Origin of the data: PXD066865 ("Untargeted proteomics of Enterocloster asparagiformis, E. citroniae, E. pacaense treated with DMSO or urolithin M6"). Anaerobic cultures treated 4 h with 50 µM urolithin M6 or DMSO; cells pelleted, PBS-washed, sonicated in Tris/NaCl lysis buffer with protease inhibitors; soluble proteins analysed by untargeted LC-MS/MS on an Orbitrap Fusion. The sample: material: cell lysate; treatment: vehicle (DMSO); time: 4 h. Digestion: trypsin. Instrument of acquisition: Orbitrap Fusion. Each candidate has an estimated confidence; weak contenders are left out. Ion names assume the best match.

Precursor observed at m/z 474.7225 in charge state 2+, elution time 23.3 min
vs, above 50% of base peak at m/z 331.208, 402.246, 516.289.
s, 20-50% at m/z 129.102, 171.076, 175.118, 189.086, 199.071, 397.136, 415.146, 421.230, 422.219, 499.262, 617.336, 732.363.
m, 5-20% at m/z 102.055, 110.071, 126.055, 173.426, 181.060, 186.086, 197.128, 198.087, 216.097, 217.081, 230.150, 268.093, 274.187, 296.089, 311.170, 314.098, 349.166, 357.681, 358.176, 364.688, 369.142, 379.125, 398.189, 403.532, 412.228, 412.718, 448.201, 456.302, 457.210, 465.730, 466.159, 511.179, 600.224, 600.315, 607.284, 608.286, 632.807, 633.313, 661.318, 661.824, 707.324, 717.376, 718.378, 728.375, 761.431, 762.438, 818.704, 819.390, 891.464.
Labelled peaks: 402.25 -> y4, 331.21 -> y3, 516.29 -> y5, 732.36 -> y7, 175.12 -> y1, 617.34 -> y6, 199.07 -> b2-H2O, 189.09 -> a2, 499.26 -> y5-NH3, 415.15 -> b4-H2O, 217.08 -> b2, 314.10 -> b3-H2O, 600.22 -> b6-H2O, 819.39 -> y8, 274.19 -> y2, 102.06 -> a1, 600.32 -> y6-NH3, 357.68 -> y7-H2O++, 216.10 -> int. TN, 186.09 -> int. NA, 198.09 -> int. TN-H2O
Leading candidate: ESDTNAGVR 99%
PTMs: none
Elemental formula: C36H61N13O17
Monoisotopic mass: 947.4308 Da
Mass error: -0.4 ppm
Explained intensity: 57%
Cleavages seen: 8 of 8
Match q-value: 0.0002
Protein match: D-ribose ABC transporter substrate-binding protein (WMQ36_02005, A0ABV1D021)
Location: 207-215
Taxon: Enterocloster hominis